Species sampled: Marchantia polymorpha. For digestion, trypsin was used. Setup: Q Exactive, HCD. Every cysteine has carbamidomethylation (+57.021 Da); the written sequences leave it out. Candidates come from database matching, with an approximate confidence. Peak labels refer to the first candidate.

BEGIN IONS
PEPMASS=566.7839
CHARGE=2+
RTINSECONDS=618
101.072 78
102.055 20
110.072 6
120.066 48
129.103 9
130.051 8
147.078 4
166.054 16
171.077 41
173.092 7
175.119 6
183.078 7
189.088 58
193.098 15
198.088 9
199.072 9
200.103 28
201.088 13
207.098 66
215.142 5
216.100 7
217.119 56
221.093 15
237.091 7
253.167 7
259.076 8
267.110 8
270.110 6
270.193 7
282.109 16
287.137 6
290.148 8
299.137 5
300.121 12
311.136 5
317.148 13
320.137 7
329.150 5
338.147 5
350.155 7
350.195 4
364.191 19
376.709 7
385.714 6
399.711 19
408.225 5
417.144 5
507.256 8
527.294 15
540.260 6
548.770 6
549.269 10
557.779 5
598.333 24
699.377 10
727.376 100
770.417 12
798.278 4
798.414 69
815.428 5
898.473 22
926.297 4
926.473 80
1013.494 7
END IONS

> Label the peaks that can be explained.
120.066: y1 +T, 207.098: y2 +S, 270.193: b2 +LR, 527.294: b4 +QE, 598.333: b5 +A, 727.376: b6 +E, 364.191: b6^2+, 798.414: b7 +A, 399.711: b7^2+, 926.473: b8 +Q, 507.256: b9^2+ +S, 102.055: y1-H2O, 189.088: y2-H2O, 317.148: y3-H2O, 253.167: b2-NH3, 699.377: a6, 770.417: a7, 898.473: a8, 557.779: p-H2O^2+, 173.092: internal EA-CO, 183.078: internal EA-H2O, 198.088: internal QS-H2O, 200.103: internal AQ, 201.088: internal EA, 216.100: internal QS, 287.137: internal AQS, 311.136: internal QEA-H2O, 329.150: internal QEA, 101.072: Q immonium

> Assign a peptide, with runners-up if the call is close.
{"LRQEAEAQST": "high"}

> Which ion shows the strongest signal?
m/z 727.376, ion b6, the first 6 residues (LRQEAE), charge 1+.

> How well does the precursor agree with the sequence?
The deviation from the calculated m/z of 566.7833 is +1.1 ppm.

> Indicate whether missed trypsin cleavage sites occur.
1 altogether: after R2.

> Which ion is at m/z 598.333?
m/z 598.333 is due to b5, that is, the first 5 residues (LRQEA), charge 1+.